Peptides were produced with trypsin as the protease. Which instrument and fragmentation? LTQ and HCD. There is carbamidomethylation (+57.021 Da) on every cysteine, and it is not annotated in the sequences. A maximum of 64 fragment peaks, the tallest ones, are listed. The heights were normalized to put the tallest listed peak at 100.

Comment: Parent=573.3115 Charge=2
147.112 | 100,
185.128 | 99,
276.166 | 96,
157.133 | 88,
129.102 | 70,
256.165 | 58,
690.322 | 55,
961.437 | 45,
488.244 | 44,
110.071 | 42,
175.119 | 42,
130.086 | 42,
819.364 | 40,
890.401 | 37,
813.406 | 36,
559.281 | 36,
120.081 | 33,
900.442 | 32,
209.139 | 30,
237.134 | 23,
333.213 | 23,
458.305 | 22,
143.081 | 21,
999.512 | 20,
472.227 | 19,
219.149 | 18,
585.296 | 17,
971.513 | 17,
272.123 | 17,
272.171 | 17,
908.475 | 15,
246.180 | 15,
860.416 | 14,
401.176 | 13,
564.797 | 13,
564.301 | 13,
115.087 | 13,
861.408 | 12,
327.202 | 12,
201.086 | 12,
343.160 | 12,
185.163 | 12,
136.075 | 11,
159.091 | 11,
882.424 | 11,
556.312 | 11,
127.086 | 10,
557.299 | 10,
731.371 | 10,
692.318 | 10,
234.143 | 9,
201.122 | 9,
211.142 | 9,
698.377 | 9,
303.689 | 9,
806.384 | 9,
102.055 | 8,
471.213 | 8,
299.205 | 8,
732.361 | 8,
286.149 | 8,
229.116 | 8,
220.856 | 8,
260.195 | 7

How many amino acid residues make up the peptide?
10 residues in total.

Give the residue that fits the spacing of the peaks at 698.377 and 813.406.
The separation is 115.029, consistent with aspartate (D) at residue mass 115.027.

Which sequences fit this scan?
REDLALDSVK
Certainty: 0.99

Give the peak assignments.
147.112 [y(1)]; 129.102 [y(1)-H2O]; 130.086 [y(1)-NH3]; 813.406 [b(7)]; 900.442 [b(8)]; 333.213 [y(3)]; 999.512 [b(9)]; 585.296 [b(5)]; 971.513 [y(9)-H2O]; 246.180 [y(2)]; 401.176 [b(3)]; 564.797 [p-NH3²⁺]; 564.301 [p-H2O²⁺]; 882.424 [b(8)-H2O]; 557.299 [a(5)]; 698.377 [b(6)]; 102.055 [immonium E]; 286.149 [b(2)]
Probable second peptide in the scan: ALAAEMAPDTR/2 at m/z 573.29, with 175.119 [y(1)]; 185.128 [b(2)]; 256.165 [b(3)]; 276.166 [y(2)]; 327.202 [b(4)]; 488.244 [y(4)]; 559.281 [y(5)]; 690.322 [y(6)]; 819.364 [y(7)]; 890.401 [y(8)]; 961.437 [y(9)]